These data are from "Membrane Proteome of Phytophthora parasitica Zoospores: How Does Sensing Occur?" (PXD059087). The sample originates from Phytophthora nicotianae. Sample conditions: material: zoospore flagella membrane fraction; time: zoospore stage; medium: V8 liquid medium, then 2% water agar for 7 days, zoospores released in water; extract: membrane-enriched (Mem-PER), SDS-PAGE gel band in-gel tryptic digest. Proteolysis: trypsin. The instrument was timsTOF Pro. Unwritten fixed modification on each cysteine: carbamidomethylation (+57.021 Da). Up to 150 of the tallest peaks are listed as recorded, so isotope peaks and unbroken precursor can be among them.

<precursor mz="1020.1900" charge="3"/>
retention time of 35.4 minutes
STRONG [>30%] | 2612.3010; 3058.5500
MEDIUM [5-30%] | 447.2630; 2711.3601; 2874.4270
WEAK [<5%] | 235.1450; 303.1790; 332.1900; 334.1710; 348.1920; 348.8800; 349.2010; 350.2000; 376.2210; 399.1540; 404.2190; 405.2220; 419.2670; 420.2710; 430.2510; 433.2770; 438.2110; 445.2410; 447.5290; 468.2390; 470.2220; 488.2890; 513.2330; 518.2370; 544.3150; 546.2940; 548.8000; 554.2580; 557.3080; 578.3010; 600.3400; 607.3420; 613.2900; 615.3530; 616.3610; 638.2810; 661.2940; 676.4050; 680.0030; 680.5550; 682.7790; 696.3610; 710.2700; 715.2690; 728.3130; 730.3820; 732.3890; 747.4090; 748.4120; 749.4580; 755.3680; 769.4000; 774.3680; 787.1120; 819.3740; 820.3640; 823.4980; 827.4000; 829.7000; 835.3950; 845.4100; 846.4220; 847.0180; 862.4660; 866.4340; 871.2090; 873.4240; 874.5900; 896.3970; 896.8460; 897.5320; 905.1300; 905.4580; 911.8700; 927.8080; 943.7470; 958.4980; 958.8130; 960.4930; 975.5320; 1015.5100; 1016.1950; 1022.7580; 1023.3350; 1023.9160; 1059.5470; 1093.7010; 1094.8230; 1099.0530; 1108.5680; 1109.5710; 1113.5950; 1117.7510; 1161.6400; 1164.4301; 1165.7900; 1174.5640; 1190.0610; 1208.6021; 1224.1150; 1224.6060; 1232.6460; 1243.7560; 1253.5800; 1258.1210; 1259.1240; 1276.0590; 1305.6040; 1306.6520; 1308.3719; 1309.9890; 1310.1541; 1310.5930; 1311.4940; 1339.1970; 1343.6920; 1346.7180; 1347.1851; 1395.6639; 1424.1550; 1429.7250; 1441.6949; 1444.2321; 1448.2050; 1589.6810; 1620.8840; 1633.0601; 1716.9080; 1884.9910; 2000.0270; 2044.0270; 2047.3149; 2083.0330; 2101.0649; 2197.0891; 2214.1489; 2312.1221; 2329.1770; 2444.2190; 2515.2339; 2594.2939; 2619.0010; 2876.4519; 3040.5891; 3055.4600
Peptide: AIYVPADDLTDPAPATTFSHLDATTVLSR - 0.90
PTMs: none
Elemental formula: C136H212N34O46
Matched intensity: 93%
Backbone bonds with an ion: 15 of 28
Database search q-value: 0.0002
Order not shown by the fragments: A1-I2, P12-A13, P14-T17, F18-L21, T24-R29
Identified fragments: 348.19 b3, 399.15 int(PADD), 419.27 a4, 420.27 a4 isotope, 447.26 b4, 544.32 b5, 613.29 int(PADDLT), 615.35 b6, 616.36 b6 isotope, 676.41 y6, 730.38 b7, 827.40 b8-H2O, 845.41 b8, 862.47 y8, 958.50 b9, 958.81 y27+++, 1059.55 b10, 1099.05 b21++, 1174.56 b11, 1258.12 y24++, 1306.65 y25++, 1346.72 y12, 1347.19 y26-H2O++, 1716.91 y16, 1884.99 y18, 2000.03 y19, 2101.06 y20, 2197.09 b21, 2214.15 y21, 2312.12 b22, 2329.18 y22, 2444.22 y23, 2515.23 y24, 2594.29 y25-H2O, 2612.30 y25, 2711.36 y26, 2874.43 y27, 3058.55 precursor